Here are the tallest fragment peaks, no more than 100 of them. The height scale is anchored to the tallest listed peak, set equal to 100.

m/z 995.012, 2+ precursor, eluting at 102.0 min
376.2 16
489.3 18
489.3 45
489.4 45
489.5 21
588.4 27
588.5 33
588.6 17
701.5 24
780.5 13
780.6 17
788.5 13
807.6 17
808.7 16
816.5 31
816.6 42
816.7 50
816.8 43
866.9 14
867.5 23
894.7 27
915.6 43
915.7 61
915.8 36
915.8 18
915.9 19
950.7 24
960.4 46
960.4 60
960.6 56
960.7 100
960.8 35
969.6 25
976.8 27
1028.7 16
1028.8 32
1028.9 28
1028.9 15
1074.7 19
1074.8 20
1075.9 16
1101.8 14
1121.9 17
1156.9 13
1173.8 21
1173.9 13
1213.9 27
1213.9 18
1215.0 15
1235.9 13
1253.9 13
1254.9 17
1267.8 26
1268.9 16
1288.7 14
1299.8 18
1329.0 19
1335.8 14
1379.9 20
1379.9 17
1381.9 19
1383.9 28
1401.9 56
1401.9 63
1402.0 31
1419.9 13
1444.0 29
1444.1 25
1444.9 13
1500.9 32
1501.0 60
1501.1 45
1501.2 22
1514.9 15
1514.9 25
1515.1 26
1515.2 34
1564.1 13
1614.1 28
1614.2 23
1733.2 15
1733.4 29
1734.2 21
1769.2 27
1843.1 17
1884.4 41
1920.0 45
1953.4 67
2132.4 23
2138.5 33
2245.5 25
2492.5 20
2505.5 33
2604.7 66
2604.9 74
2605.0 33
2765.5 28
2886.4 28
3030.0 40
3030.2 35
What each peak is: 1401.9 (b13), 915.7 (y8), 1501.0 (b14), 816.7 (y7), 489.4 (y4), 1515.2 (y14), 588.5 (y5), 1028.8 (y9), 1444.0 (y13), 1614.1 (b15), 1383.9 (b13-H2O), 1213.9 (y11), 701.5 (y6), 1173.8 (b11), 1074.8 (b10), 1329.0 (y12), 1843.1 (b17), 1075.9 (b10+i), 376.2 (y3), 1288.7 (b12), 1156.9 (y10)
Candidate: VDFIADDGQIVDIVIDNK [90%]
PTMs: none | Calculated mass: 1988.0102 Da | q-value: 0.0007 | Protein match: Uncharacterized protein (TS59_0169, A0AAE2EHN2) | Location: 20-37 | Neutral mass: 1988.009 Da

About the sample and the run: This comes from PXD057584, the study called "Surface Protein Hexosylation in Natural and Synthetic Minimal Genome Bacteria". Organisms in this study: Mycoplasmoides genitalium G37 and Mycoplasma mycoides subsp. capri str. GM12. Sample conditions: strain: JCVI-Syn3A; material: membrane-enriched cell fraction; genotype: synthetic minimal genome; medium: SP4 medium with 3 mg/mL maltose; time: stationary phase; extract: trypsin/Lys-C digest, C18 cleanup. Digestion protease: trypsin. Tandem mass spectra were obtained on LTQ Orbitrap Velos Pro. Fragment m/z values are accurate only to about 0.5.